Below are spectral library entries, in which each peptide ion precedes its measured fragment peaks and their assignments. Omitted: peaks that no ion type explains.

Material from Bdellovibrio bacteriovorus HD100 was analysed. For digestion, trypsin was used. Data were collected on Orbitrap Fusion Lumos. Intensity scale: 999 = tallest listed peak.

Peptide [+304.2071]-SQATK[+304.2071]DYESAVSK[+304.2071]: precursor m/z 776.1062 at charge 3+
(305.2134, 249) tag ion
(392.2468, 187) b1
(451.3199, 649) y1
(520.3033, 223) b2
(538.3521, 999) y2
(562.8521, 118) b5++
(563.3526, 157) a3
(591.3419, 247) b3
(620.3631, 861) b6++
(637.4199, 523) y3
(692.3904, 156) b4
(708.4561, 277) y4
(766.4124, 259) b8++
(766.9168, 348) b8++ isotope
(770.4344, 186) precursor-NH3+++
(795.4877, 532) y5
(809.9299, 223) b9++
(810.4302, 291) b9++ isotope
(845.4489, 745) b10++
(894.9817, 330) b11++
(924.5325, 226) y6
(1202.6218, 191) y8
Probability: 0.99

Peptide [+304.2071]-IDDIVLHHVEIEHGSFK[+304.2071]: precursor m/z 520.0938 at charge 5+
(110.0710, 402) immonium H
(251.1494, 152) int(LH)
(275.1244, 88) int(HH)
(305.2139, 177) tag ion
(350.2175, 127) int(VLH)
(390.3029, 93) a1
(418.2981, 380) b1
(440.2530, 178) y5++
(451.3190, 323) y1
(496.2699, 150) y10+++
(533.3256, 262) b2
(541.9553, 278) y11+++
(598.3878, 208) y2
(612.6740, 141) y13+++
(648.3508, 999) b3
(675.3715, 235) y9++
(685.4224, 151) y3
(742.4415, 401) y4
(743.9005, 428) y10++
(761.4367, 211) b4
(812.4344, 92) y11++
(860.5042, 29) b5
(879.5012, 86) y5
(1008.5413, 25) y6
Probability: 0.99

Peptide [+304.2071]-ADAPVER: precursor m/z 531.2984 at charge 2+
(175.1188, 199) y1
(287.1341, 36) y2-NH3
(304.1602, 22) y2
(305.2150, 25) tag ion
(326.1710, 36) int(PVE)
(348.2563, 43) a1
(376.2525, 49) b1
(483.2552, 76) y4-NH3
(491.2784, 299) b2
(500.2827, 85) y4
(554.2921, 37) y5-NH3
(562.3148, 313) b3
(571.3186, 999) y5
(659.3666, 24) b4
(669.3218, 25) y6-NH3
(686.3453, 40) y6
(730.4420, 25) a5
(758.4314, 62) b5
(887.4844, 31) b6
Probability: 0.99

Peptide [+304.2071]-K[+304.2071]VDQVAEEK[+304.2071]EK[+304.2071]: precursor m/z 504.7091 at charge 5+
(201.0866, 29) int(AE)
(241.0806, 11) int(EE-H2O)
(244.0914, 20) int(DQ)
(259.0913, 13) int(EE)
(281.6787, 24) y2-H2O++
(305.2141, 77) tag ion
(369.2613, 230) b1++
(418.7955, 228) b2++
(451.3195, 127) y1
(476.3089, 741) b3++
(506.8351, 132) y3++
(540.3382, 999) b4++
(562.3515, 99) y2-H2O
(571.3561, 116) y4++
(580.3613, 102) y2
(589.8721, 265) b5++
(625.3903, 77) b6++
(626.8712, 53) y5-H2O++
(635.8774, 303) y5++
(671.3962, 212) y6++
(762.4314, 14) int(AEEK[+304.2071])
Probability: 0.99

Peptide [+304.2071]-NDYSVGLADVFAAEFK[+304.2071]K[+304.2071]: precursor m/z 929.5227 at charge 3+
(305.2130, 346) tag ion
(451.3195, 616) y1
(534.2852, 566) b2
(615.8875, 319) y5++
(651.4065, 253) y6++
(697.3434, 250) b3
(766.3658, 252) b4-H2O
(774.4754, 269) y8++
(784.3785, 694) b4
(883.4481, 999) b5
(883.6204, 340) y2
(940.4685, 729) b6
(1030.6830, 353) y3
(1053.5503, 362) b7
(1124.5912, 387) b8
(1127.1273, 210) y15++
(1168.6276, 360) b16++
(1230.7711, 430) y5
(1239.6132, 628) b9
(1448.8669, 222) y7
(1662.9662, 252) y9
Probability: 0.99